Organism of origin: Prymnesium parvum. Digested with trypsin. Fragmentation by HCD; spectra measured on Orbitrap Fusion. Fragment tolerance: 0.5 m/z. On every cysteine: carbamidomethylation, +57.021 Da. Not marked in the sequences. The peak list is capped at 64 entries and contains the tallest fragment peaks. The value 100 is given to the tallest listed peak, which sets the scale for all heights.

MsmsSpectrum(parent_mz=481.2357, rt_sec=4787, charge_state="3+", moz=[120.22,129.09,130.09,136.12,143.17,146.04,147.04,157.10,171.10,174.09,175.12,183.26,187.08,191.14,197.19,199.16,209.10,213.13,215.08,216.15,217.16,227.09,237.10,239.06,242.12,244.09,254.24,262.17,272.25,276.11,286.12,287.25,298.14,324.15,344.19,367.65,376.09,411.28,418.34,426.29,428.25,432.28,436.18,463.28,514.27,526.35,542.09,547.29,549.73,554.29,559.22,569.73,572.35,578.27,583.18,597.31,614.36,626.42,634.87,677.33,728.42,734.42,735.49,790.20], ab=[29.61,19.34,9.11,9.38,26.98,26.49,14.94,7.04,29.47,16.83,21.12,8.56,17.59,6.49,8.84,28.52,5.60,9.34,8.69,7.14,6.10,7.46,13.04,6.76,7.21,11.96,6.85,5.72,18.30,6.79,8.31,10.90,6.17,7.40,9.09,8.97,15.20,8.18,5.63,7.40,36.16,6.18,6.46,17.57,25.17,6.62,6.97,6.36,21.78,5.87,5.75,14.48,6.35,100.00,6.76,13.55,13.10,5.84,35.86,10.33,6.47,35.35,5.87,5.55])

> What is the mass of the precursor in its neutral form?
The m/z less the proton mass (1.00728), all multiplied by 3, is 1440.685 Da.

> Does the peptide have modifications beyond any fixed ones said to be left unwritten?
Yes. The peptide carries the following: acetylation on the N-terminus.

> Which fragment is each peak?
- immonium F, 120.22
- a1, 146.04
- y1-H2O, 157.10
- b1, 174.09
- y1, 175.12
- y2-H2O, 254.24
- y2, 272.25
- b2, 287.25
- b3, 344.19
- y6++, 376.09
- y3-NH3, 411.28
- y3, 428.25
- y8++, 514.27
- y4-NH3, 526.35
- y9++, 549.73
- y10++, 578.27
- y5-NH3, 597.31
- y5, 614.36
- y6-NH3, 734.42
- y6-NH3 M+1, 735.49

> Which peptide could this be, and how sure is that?
[Acetyl]-MLGAFEHADRPR (0.99)

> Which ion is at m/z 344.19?
What appears at m/z 344.19 is b3, namely the first 3 residues (MLG), charge 1+.